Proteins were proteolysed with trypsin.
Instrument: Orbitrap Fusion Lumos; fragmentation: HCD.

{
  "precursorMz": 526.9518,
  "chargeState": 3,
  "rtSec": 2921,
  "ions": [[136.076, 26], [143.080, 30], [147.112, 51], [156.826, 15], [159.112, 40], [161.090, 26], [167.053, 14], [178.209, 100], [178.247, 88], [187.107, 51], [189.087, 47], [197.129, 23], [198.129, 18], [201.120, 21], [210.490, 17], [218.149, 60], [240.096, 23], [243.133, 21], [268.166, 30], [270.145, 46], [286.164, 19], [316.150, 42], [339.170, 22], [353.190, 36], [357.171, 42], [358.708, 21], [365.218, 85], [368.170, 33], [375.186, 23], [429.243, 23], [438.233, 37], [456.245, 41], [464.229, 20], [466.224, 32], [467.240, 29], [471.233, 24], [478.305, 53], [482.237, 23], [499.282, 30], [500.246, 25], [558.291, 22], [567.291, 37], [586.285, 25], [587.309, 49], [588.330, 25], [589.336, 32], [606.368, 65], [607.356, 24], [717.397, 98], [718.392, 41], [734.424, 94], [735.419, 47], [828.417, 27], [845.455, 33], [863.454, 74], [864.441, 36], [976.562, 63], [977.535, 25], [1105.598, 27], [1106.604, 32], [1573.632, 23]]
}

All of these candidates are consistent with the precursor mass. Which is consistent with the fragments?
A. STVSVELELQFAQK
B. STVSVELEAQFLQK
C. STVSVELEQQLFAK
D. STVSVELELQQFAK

C (STVSVELEQQLFAK). Number of matched b and y ions: 7 for A, 8 for B, 11 for C and 9 for D.

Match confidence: almost certain
Assigned peaks: 147.112 is y1, 218.149 is y2, 365.218 is y3, 478.305 is y4, 606.368 is y5, 734.424 is y6, 863.454 is y7, 976.562 is y8, 1105.598 is y9, 189.087 is b2, 375.186 is b4, 201.120 is y2-NH3, 589.336 is y5-NH3, 717.397 is y6-NH3, 845.455 is y7-H2O, 270.145 is b3-H2O, 357.171 is b4-H2O, 456.245 is b5-H2O, 161.090 is a2, 159.112 is internal-VS-CO, 187.107 is internal-VS, 243.133 is internal-EL, 316.150 is internal-SVE, 1106.604 is y9 M+1